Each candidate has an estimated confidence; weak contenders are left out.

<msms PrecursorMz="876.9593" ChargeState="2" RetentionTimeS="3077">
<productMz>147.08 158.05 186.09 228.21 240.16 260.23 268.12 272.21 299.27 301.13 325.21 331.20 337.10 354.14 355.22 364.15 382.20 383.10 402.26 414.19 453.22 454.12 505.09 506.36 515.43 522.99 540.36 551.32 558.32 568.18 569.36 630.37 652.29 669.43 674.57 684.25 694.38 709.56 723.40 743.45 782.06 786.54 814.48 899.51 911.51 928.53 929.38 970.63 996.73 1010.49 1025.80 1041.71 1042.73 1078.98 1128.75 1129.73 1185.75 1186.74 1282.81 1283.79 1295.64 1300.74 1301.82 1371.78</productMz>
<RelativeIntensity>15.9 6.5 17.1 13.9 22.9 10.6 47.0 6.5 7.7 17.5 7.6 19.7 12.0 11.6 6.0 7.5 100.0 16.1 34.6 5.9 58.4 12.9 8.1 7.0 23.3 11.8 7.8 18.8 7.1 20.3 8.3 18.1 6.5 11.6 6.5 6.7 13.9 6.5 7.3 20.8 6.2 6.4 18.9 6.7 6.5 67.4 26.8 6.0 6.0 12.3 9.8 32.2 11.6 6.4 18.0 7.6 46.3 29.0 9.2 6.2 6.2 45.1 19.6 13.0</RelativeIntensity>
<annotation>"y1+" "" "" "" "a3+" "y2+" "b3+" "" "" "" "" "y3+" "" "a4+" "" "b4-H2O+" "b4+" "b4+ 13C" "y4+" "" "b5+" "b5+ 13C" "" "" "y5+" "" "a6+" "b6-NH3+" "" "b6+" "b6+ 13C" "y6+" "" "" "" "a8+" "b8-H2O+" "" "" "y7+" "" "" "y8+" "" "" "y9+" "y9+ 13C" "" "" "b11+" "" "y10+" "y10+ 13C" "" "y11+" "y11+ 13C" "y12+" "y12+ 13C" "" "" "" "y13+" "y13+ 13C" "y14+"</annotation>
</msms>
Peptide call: GD(-h2o)LNADGSINALDIAALK (confidence 0.85)
Calculated mass: 1751.9054 Da | Precursor mass error: -0.8 ppm | Explained intensity: 77% | Bond coverage: 15 of 17 | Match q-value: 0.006 | Source protein: Endo-1,4-beta-xylanase (Ccel_0750, B8I7X1) | Organism: Ruminiclostridium cellulolyticum | Precursor neutral mass: 1751.904 Da | Residues whose order the peaks leave open: G1-L3

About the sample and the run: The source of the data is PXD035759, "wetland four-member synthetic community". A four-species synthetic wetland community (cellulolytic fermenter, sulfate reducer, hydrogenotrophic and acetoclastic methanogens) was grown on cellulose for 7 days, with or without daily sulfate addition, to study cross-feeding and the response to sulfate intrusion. Recorded for this sample: organism: Ruminiclostridium cellulolyticum + Desulfovibrio vulgaris + Methanospirillum hungatei + Methanosaeta concilii; strain: H10 + Hildenborough + JF-1 + GP6; material: cells (quad-culture cell pellet); medium: modified VM medium with 10 g/L cellulose. Digestion: trypsin. Acquisition details: instrument LTQ Orbitrap Elite, fragmentation HCD. Fragment masses are of low resolution, good to about 0.5 m/z.